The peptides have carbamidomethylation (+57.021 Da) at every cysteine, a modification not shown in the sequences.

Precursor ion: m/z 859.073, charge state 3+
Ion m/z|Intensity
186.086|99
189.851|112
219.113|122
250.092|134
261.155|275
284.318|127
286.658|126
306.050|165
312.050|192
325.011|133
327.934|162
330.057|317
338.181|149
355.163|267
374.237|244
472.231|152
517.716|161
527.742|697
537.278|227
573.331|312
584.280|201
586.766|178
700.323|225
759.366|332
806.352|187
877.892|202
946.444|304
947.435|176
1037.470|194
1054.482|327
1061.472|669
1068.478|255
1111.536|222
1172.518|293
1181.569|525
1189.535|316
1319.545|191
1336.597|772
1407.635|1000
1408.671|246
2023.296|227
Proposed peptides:
1. VNDNKEPEQIAFQDEDEAQLNK at M+1 [0.90]
Modified residues: none
Elemental formula: C108H168N30O43
Matched intensity: 49%
From protein: Chromatin assembly factor 1 subunit B (CHAF1B, Q13112)
Position in protein: 95-116
Organism: Homo sapiens
Interpreted peaks: 219.113: internal AF | 261.155: y2 | 374.237: y3 | 527.742: b9++ | 573.331: y5 | 584.280: b10++ | 700.323: b6 | 946.444: y8 | 1054.482: b9 | 1061.472: y9 | 1189.535: y10 | 1336.597: y11 | 1407.635: y12

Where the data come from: The origin of the sample is Homo sapiens. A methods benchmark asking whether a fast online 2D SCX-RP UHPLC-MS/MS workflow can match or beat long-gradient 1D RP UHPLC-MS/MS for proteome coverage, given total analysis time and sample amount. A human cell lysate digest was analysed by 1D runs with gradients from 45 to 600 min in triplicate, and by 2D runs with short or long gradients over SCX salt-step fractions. Recorded for this sample: material: cell lysate tryptic digest; method: 1D RP UHPLC-MS/MS, 600 min gradient. Protein digestion was performed with trypsin. Spectra were acquired by HCD fragmentation.